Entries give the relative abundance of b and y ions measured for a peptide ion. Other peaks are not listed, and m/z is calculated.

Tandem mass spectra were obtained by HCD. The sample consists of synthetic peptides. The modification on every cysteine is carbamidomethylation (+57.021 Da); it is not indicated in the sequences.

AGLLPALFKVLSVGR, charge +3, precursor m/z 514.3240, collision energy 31
593.869	100 y11^2
242.150	70 b3
418.241	42 y4
630.393	30 y6
531.325	28 y5
905.557	25 y8
758.488	23 y7
545.343	17 y10^2
650.411	15 y12^2
509.824	14 y9^2
1018.641	9 y9
453.282	8 y8^2
175.119	6 y1
379.748	5 y7^2
735.464	4 y14^2
331.209	4 y3
129.066	4 b2
232.140	3 y2
355.234	3 b4

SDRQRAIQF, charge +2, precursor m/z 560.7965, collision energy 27
459.767	100 y7^2
478.257	25 b8^2
478.266	25 y4
414.228	8 b7^2
294.145	8 y2
166.086	7 y1
762.426	6 y6
359.167	6 b3
322.167	4 b5^2
357.686	4 b6^2
634.367	2 y5
517.281	2 y8^2
643.327	2 b5
203.066	2 b2

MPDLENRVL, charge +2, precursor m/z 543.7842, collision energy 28
478.264	100 y8^2
955.521	50 y8
858.468	41 y7
630.357	17 y5
743.441	17 y6
501.314	12 y4
344.127	9 b3
132.102	7 y1
229.101	5 b2
428.703	5 b7^2
457.212	2 b4
387.271	2 y3
586.254	2 b5
856.398	1 b7
231.170	1 y2

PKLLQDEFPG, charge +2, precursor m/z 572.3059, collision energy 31
173.092	100 y2
971.520	36 b8
824.451	13 b7
226.155	7 b2
320.160	4 y3
580.382	4 b5
695.409	4 b6
452.323	3 b4
339.239	3 b3
348.208	2 b6^2

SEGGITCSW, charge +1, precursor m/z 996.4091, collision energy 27
553.208	100 y4
452.160	73 y3
545.257	50 b6
444.209	48 b5
705.287	43 b7
292.129	43 y2
331.125	39 b4
792.319	34 b8
780.334	32 y7
205.097	9 y1
217.082	8 b2
666.292	8 y5
723.313	5 y6
909.377	3 y8

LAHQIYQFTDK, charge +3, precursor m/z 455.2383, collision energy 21
510.256	100 y4
638.314	73 y5
563.330	69 b5
625.812	30 y10^2
726.393	27 b6
450.246	27 b4
363.187	27 y3
801.378	21 y6
427.730	18 b7^2
363.700	15 b6^2
401.193	14 y6^2
590.293	10 y9^2
262.140	10 y2
255.632	8 y4^2
854.452	8 b7
319.661	7 y5^2
147.113	7 y1
282.169	6 b5^2
322.187	4 b3
501.264	3 b8^2
609.301	2 b10^2
225.627	2 b4^2
185.128	2 b2
1042.520	1 y8
914.462	1 y7
457.735	1 y7^2
521.764	1 y8^2
551.788	1 b9^2

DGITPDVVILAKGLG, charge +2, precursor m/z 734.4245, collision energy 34
387.187	100 b4
286.140	93 b3
374.240	63 y4
445.277	48 y5
558.361	48 y6
1081.662	46 y11
671.445	44 y7
770.513	30 y8
541.334	27 y11^2
591.858	15 y12^2
173.056	12 b2
1182.709	10 y12
869.582	10 y9
984.609	7 y10
189.123	4 y2
698.336	4 b7
797.404	3 b8
246.145	3 y3
1279.726	1 b13

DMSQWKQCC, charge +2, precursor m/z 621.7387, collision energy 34
179.048	100 y1
247.075	60 b2
595.233	54 y4
781.312	45 y5
339.079	42 y2
467.138	20 y3
334.107	14 b3
996.403	12 y7
648.245	6 b5
462.165	5 b4
904.398	5 b7
909.371	3 y6
1064.429	1 b8
298.120	1 y4^2
455.189	1 y6^2
498.705	1 y7^2
776.340	1 b6
452.703	1 b7^2
391.160	1 y5^2